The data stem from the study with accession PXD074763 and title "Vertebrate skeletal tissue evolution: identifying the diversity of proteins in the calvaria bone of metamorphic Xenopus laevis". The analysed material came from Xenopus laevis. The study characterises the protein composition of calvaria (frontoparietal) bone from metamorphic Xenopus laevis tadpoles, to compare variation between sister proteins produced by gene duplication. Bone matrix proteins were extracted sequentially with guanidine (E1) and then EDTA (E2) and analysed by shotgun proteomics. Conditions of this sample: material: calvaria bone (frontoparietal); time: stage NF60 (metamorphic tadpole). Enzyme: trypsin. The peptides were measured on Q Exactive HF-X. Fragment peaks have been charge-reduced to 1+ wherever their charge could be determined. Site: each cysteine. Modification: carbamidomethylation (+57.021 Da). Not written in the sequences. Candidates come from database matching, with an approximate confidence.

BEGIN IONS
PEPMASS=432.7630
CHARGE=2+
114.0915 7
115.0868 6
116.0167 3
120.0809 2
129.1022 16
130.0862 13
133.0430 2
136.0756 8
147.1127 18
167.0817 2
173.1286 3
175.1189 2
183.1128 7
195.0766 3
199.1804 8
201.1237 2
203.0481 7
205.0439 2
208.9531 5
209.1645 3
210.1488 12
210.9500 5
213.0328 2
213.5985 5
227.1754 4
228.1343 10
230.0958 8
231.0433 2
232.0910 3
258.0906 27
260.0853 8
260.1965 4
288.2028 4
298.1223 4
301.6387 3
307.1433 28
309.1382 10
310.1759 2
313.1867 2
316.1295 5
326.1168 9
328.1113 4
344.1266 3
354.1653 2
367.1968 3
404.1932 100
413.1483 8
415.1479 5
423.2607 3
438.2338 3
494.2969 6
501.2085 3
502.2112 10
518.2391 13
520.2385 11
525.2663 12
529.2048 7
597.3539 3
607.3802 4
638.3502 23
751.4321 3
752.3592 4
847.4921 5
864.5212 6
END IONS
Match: LLLQSYK
Posterior probability: 0.80
Other candidates: LLEKAYK (0.15)
The fragments do not clearly separate these candidates.
Neutral mass: 863.511 Da
Fragment annotation, taking the likeliest candidate: 129.1022 y_1-H2O; 130.0862 y_1-NH3; 136.0756 imm(Y); 147.1127 y_1; 199.1804 a_2; 209.1645 b_2-H2O; 227.1754 b_2; 310.1759 y_2; 525.2663 y_4; 638.3502 y_5; 751.4321 y_6; 864.5212 p